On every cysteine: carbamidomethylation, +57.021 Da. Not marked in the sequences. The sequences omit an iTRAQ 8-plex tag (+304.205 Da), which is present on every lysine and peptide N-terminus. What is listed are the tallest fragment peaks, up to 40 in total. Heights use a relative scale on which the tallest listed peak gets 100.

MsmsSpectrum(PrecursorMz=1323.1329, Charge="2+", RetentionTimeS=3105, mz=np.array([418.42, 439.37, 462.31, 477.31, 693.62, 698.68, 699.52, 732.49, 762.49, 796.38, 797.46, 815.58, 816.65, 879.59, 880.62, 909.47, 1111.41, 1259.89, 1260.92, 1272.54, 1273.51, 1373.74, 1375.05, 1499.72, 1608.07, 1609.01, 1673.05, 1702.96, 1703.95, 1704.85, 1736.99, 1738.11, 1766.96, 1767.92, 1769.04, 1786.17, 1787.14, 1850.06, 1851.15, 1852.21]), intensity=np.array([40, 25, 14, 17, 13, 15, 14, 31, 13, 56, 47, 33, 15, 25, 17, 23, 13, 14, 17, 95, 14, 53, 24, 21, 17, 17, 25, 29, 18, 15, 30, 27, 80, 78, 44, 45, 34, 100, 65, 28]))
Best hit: LQM[Oxidation]SVPGILNPHEIPEEM[Oxidation]CD (99%)
Mods: oxidation on M3 and oxidation on M18 | Theoretical neutral mass: 2644.2490 Da | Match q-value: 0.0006 | Measured neutral mass: 2644.251 Da
Annotation: 418.42 [b1]; 693.62 [b3]; 762.49 [b4-H2O]; 796.38 [y6]; 879.59 [b5]; 880.62 [b5 iso1]; 909.47 [y7]; 1259.89 [b9]; 1272.54 [y10]; 1273.51 [y10 iso1]; 1373.74 [b10]; 1499.72 [y12]; 1608.07 [b12]; 1609.01 [b12 iso1]; 1736.99 [b13]; 1738.11 [b13 iso1]; 1766.96 [y15]; 1767.92 [y15 iso1]; 1850.06 [b14]; 1851.15 [b14 iso1]

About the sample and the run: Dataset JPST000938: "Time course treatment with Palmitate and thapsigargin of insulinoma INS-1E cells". Sample source (organism): Rattus rattus. Experimental condition: material: INS-1E insulinoma cells; strain: INS-1E. The enzyme used for digestion was trypsin. Peptides were fragmented with CID and the spectra were recorded on LTQ Orbitrap Velos. Fragment tolerance: 0.5 m/z.